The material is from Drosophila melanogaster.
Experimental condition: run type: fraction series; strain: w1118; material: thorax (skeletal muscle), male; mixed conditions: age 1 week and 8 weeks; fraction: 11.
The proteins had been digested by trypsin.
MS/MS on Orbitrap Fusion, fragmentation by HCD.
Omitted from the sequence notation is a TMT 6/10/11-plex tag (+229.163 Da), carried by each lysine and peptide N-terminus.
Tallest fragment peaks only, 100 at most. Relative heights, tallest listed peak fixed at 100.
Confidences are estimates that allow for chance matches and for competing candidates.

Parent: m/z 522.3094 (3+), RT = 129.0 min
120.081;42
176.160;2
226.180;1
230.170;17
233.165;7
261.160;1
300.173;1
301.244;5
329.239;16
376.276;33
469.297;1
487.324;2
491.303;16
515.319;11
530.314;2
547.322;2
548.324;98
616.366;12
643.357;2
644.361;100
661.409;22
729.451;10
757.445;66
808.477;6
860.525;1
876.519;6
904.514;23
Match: VWEIFIGDK
Confidence: firm, 99%
Other candidates: none
Share of listed intensity explained: 98% | Bond coverage: 8 of 8 | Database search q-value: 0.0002 | Organism: Drosophila melanogaster
Fragment assignments: 376.276 y1 +K, 491.303 y2 +D, 548.324 y3 +G, 661.409 y4 +I, 808.477 y5 +F, 329.239 b1 +V, 515.319 b2 +W, 644.361 b3 +E, 757.445 b4 +I, 904.514 b5 +F, 530.314 y3-H2O, 301.244 a1, 487.324 a2, 616.366 a3, 729.451 a4, 876.519 a5, 233.165 int. IF-CO, 261.160 int. IF, 120.081 imm F, 230.170 tag ion